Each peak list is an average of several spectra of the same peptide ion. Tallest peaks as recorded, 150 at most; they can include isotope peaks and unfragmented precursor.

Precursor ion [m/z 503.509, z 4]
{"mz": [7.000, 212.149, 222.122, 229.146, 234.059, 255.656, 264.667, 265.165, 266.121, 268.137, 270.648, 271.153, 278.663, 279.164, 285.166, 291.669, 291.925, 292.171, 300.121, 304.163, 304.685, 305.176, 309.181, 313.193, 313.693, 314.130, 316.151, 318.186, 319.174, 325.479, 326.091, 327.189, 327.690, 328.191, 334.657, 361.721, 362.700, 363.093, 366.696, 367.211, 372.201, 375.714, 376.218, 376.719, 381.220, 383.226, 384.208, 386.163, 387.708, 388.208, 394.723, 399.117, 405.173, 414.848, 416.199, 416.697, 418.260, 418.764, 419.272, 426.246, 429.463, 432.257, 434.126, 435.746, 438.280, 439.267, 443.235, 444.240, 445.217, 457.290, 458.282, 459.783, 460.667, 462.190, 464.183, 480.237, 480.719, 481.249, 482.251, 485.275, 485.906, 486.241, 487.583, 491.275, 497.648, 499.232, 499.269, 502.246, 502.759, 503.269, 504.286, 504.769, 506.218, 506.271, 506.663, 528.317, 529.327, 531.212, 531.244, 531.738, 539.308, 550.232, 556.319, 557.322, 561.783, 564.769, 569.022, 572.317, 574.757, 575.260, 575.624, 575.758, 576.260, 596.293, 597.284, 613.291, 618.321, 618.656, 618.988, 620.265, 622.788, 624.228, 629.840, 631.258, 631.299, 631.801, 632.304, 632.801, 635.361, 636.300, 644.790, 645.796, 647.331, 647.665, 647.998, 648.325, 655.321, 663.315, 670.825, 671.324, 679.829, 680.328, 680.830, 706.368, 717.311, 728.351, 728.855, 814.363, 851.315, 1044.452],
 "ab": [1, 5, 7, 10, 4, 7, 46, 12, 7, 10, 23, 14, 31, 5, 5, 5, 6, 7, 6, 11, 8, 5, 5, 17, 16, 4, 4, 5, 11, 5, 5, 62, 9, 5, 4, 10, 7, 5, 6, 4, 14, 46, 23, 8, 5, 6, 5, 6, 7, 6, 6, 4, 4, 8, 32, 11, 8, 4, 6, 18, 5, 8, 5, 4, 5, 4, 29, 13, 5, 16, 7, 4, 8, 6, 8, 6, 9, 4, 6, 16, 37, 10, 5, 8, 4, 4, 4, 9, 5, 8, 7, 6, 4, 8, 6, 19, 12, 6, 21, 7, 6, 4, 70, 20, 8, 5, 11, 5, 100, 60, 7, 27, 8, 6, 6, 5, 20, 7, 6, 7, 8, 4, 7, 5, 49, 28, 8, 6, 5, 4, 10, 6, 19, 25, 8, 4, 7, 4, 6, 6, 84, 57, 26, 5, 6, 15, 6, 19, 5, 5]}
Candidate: ASQRLPPLSTEPNRC(+57.02)ER - 99%
Mods: carbamidomethylation on C15; Formula: C82H139N29O28S; Matched intensity: 65%; Cleavages seen: 13 of 16; Residues the ladder does not order: P12-R14, E16-R17
Peak identities: [(222.122, "b4++"), (271.153, "NR internal"), (278.663, "b5++"), (279.164, "b5++ isotope"), (285.166, "QR internal"), (304.163, "y2+"), (318.186, "b6-H2O++"), (327.189, "b6++"), (327.690, "b6++ isotope"), (328.191, "b6++ 2nd isotope"), (372.201, "SQR internal"), (375.714, "b7++"), (376.218, "b7++ isotope"), (376.719, "b7++ 2nd isotope"), (416.199, "y6++"), (416.697, "y6++ isotope"), (432.257, "b8++"), (443.235, "b4+"), (444.240, "b4+ isotope"), (464.183, "y3+"), (480.719, "y7++"), (485.275, "SQRL internal"), (485.906, "y12+++"), (486.241, "y12+++ isotope"), (528.317, "a5+"), (529.327, "a5+ isotope"), (531.244, "y8++"), (531.738, "y8++ isotope"), (556.319, "b5+"), (557.322, "b5+ isotope"), (574.757, "y9++"), (575.260, "y9++ isotope"), (575.624, "y14+++"), (575.758, "y9++ 2nd isotope"), (576.260, "y9++ 3rd isotope"), (618.321, "y15+++"), (618.656, "y15+++ isotope"), (618.988, "y15+++ 2nd isotope"), (622.788, "y10-NH3++"), (631.299, "y10++"), (631.801, "y10++ isotope"), (632.304, "y10++ 2nd isotope"), (632.801, "y10++ 3rd isotope"), (635.361, "b6-H2O+"), (647.331, "y16+++"), (647.665, "y16+++ isotope"), (647.998, "y16+++ 2nd isotope"), (648.325, "y16+++ 3rd isotope"), (670.825, "y11-H2O++"), (671.324, "y11-NH3++"), (679.829, "y11++"), (680.328, "y11++ isotope"), (680.830, "y11++ 2nd isotope"), (717.311, "y5-NH3+"), (728.351, "y12++"), (728.855, "y12++ isotope"), (814.363, "y6-NH3+"), (1044.452, "y8-NH3+")]

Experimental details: Sampled organism(s): Zea mays. Spectra were acquired by CID fragmentation.